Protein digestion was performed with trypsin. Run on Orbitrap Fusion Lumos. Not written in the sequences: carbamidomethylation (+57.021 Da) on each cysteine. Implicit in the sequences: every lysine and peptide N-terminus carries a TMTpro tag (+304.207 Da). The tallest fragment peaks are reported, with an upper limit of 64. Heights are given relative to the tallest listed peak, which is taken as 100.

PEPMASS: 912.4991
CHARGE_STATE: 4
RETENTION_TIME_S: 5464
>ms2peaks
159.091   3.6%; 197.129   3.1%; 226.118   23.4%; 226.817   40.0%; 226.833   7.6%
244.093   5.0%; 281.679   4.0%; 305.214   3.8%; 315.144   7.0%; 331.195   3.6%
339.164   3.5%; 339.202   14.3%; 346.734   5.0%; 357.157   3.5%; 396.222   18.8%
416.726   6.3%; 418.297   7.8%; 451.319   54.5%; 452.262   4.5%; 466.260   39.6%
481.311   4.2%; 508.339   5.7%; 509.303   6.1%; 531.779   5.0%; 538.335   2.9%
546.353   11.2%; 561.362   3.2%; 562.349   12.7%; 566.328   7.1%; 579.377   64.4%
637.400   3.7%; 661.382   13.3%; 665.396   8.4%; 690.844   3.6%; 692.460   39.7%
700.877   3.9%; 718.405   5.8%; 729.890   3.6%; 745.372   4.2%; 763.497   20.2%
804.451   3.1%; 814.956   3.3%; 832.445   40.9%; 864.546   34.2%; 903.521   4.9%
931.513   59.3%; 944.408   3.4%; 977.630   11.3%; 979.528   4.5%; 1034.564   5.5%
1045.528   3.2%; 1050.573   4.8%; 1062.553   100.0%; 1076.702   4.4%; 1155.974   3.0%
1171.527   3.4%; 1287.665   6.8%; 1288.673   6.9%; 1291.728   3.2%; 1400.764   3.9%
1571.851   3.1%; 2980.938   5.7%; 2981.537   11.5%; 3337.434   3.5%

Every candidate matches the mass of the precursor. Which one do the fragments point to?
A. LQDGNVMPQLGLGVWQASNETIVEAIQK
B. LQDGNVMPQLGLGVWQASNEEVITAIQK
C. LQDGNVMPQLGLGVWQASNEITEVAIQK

Answer: B

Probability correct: 99%
Identified fragments: imm W 159.09, int. PQ 226.12, int. QD 244.09, y2-NH3²⁺ 281.68, cleaved tag 305.21, int. WQ 315.14, int. PQL 339.20, y3²⁺ 346.73, int. MPQ 357.16, int. PQLG 396.22, b1 418.30, y1 451.32, int. PQLGL 509.30, b2 546.35, y2-H2O 561.36, y2-NH3 562.35, int. PQLGLG 566.33, y2 579.38, b3 661.38, y3 692.46, b4 718.41, y4 763.50, a5 804.45, b5 832.45, y5 864.55, a6 903.52, b6 931.51, y6 977.63, a7 1034.56, b7-NH3 1045.53, b7 1062.55, y7 1076.70, b9 1287.67, b9+i 1288.67